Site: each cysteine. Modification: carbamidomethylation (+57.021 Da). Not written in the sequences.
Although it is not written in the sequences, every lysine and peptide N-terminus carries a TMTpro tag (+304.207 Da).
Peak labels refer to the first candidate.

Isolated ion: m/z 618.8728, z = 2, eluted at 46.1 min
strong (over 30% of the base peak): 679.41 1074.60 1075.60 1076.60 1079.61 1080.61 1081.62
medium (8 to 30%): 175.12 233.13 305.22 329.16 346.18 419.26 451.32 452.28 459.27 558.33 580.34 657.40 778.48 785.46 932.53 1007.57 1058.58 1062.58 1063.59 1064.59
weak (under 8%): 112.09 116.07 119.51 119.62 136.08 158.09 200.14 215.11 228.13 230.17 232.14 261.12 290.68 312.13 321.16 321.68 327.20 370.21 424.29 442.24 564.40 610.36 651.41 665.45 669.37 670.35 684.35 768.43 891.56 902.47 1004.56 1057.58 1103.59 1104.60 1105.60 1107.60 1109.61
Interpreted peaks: [(175.12, "y1 +R"), (232.14, "y2 +G"), (346.18, "y3 +N"), (459.27, "y4 +I"), (558.33, "y5 +V"), (657.40, "y6 +V"), (785.46, "y7 +Q"), (452.28, "b1 +F"), (580.34, "b2 +Q"), (679.41, "b3 +V"), (778.48, "b4 +V"), (891.56, "b5 +I"), (158.09, "y1-NH3"), (215.11, "y2-NH3"), (329.16, "y3-NH3"), (442.24, "y4-NH3"), (768.43, "y7-NH3"), (424.29, "a1"), (651.41, "a3"), (610.36, "parent-NH3²⁺"), (327.20, "int(QVV)"), (112.09, "immonium R-NH3"), (305.22, "tag ion")]
Potential peptides:
- FQVVINGR: 0.99
Modified residues: only the fixed ones | Bond coverage: 7 of 7 | Protein: Double-stranded RNA-specific adenosine deaminase (ADAR, P55265) | Position in protein: 537-544 | Protein's organism: Homo sapiens | Stretches of unproven order: none

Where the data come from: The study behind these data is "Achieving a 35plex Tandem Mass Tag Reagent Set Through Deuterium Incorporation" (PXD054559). The sample comes from Homo sapiens. Conditions of this sample: material: cells. enzyme=trypsin. Ion dissociation was performed by HCD.